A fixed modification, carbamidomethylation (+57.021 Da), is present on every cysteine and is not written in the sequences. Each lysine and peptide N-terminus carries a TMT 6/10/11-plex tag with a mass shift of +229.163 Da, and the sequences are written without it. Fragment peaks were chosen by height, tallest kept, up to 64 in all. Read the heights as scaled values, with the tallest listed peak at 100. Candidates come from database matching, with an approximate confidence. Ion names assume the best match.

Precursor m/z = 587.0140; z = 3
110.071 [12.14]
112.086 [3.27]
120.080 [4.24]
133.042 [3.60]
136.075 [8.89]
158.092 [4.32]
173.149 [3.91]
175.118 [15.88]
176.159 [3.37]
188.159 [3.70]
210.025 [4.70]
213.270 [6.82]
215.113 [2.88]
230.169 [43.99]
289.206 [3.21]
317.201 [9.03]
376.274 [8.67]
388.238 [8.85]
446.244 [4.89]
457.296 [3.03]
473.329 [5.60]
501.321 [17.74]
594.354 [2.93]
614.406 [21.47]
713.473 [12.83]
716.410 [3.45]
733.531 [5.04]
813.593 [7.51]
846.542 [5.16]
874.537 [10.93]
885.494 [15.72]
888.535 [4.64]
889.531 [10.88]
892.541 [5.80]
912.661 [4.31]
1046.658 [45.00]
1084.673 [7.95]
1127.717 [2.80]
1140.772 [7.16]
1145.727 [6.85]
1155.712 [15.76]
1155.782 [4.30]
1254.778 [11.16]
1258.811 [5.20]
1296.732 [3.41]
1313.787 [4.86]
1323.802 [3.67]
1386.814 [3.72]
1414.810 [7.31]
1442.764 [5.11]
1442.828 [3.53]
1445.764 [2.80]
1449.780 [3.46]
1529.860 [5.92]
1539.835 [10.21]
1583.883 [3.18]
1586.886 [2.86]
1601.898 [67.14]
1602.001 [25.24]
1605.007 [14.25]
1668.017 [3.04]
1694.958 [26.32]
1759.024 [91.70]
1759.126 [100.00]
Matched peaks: y1 (175.118), y8 (885.494), y10 (1313.787), y11 (1442.828), b1 (317.201), b2 (446.244), b4 (874.537), b6 (1084.673), b7 (1155.712), b8 (1254.778), b9 (1414.810), y1-NH3 (158.092), y2-NH3 (215.113), a1 (289.206), a4 (846.542), a7 (1127.717), a9 (1386.814), precursor (1759.024), R-NH3 immonium (112.086), C(cam) immonium (133.042), cleaved tag (230.169)
Proposed peptide: SEAKPLAVCLGR
How sure: strong
Modified residues: only the fixed ones
Formula: C71[13C]8H137N19[15N]2O21S
Theoretical neutral mass: 1758.0228 Da
Bond coverage: 8 of 11
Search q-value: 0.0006
From protein: Threonylcarbamoyl-AMP synthase (YRDC, Q86U90)
Protein's organism: Homo sapiens
Neutral mass: 1758.020 Da
Order taken from the database: A3-K4, P5-L6, L10-G11

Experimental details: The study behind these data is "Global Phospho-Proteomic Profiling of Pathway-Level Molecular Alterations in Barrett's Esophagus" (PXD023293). The sample material stems from Homo sapiens. Digest: trypsin. Tandem mass spectra were obtained on Q Exactive HF-X. Note that fragments of known charge are reported as if singly charged.